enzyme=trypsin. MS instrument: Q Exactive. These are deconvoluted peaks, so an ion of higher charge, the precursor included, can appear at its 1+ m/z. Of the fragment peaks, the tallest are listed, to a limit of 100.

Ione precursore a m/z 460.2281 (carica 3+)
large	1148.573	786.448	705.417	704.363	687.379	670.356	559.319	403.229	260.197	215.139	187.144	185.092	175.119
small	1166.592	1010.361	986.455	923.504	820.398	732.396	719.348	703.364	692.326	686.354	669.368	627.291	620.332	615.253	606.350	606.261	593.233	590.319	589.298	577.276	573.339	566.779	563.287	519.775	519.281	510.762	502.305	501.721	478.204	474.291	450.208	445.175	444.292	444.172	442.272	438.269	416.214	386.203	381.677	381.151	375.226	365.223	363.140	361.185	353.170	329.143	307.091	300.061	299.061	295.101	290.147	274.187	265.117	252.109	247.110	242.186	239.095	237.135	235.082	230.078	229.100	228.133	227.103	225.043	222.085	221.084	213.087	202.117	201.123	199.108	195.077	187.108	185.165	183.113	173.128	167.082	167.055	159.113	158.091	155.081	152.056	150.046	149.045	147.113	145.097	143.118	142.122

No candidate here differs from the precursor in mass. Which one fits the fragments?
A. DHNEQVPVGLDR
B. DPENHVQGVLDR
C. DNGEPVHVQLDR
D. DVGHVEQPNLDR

DPENHVQGVLDR, candidate B. Matched b and y ions per candidate: 5 for A, 13 for B, 5 for C and 4 for D.

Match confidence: 99%
Ion assignments:
- y1-17, 158.09
- y1, 175.12
- a2, 185.09
- b2-18, 195.08
- y3^2, 202.12
- b2, 213.09
- y2, 290.15
- internal-ENH-18, 363.14
- internal-ENH, 381.15
- y3-17, 386.20
- y3, 403.23
- internal-PENH, 478.20
- y4, 502.31
- y9-17^2, 510.76
- y9^2, 519.28
- y5, 559.32
- internal-PENHV, 577.28
- b5, 593.23
- y6-18, 669.37
- y6-17, 670.36
- y6, 687.38
- y7, 786.45
- y8, 923.50
- y10-18, 1148.57
- y10, 1166.59